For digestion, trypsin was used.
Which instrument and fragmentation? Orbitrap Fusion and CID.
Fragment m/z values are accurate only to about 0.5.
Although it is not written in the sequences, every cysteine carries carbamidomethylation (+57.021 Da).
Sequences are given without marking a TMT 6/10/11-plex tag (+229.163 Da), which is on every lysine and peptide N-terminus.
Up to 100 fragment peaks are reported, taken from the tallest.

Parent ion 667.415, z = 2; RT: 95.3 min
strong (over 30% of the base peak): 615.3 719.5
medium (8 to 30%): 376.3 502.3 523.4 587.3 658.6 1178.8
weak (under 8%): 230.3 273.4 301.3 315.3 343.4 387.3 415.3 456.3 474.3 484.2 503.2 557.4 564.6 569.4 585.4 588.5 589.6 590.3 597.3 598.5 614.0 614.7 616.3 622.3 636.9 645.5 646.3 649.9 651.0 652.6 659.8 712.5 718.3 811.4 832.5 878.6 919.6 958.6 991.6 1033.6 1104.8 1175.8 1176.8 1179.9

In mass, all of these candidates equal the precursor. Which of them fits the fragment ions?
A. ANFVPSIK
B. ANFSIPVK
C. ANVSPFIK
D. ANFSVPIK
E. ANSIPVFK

Best fit: E

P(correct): 99%
What each peak is: 301.3 (b1), 376.3 (y1), 387.3 (a2), 415.3 (b2), 474.3 (a3), 484.2 (b3-H2O), 502.3 (b3), 503.2 (b3 13C), 523.4 (y2), 587.3 (a4), 597.3 (b4-H2O), 598.5 (b4-H2O 13C), 615.3 (b4), 616.3 (b4 13C), 622.3 (y3), 658.6 (p-H2O++), 719.5 (y4), 811.4 (b6), 832.5 (y5), 919.6 (y6), 958.6 (b7), 1033.6 (y7)